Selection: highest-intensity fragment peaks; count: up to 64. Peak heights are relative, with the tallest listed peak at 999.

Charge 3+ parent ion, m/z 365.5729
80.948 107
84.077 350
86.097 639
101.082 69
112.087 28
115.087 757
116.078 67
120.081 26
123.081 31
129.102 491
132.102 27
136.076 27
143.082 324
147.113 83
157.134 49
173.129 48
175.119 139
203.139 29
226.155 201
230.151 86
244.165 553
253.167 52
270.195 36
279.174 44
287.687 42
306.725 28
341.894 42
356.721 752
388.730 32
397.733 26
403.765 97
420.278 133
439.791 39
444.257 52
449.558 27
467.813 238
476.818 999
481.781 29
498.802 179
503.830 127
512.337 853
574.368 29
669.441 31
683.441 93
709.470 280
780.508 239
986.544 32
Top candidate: AALRPLTKPK, secure, 99%
Modifications: none; Formula: C50H91N15O12; Theoretical neutral mass: 1093.6972 Da; Error: -0.3 ppm; Backbone bonds with an ion: 6 of 9; Residues the ladder does not order: P5-K8
Ion assignments:
86.097: L/I immonium
112.087: R-NH3 immonium
115.087: a2
129.102: y1-H2O
143.082: b2
147.113: y1
226.155: y2-H2O
230.151: internal TK
244.165: y2
341.894: y9³⁺
420.278: y7²⁺
467.813: y8-H2O²⁺
476.818: y8²⁺
503.830: y9-NH3²⁺
512.337: y9²⁺
683.441: y6

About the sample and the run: Sample source (organism): Xenopus laevis. Digest: trypsin. The mass spectrometer used for acquisition was Q Exactive.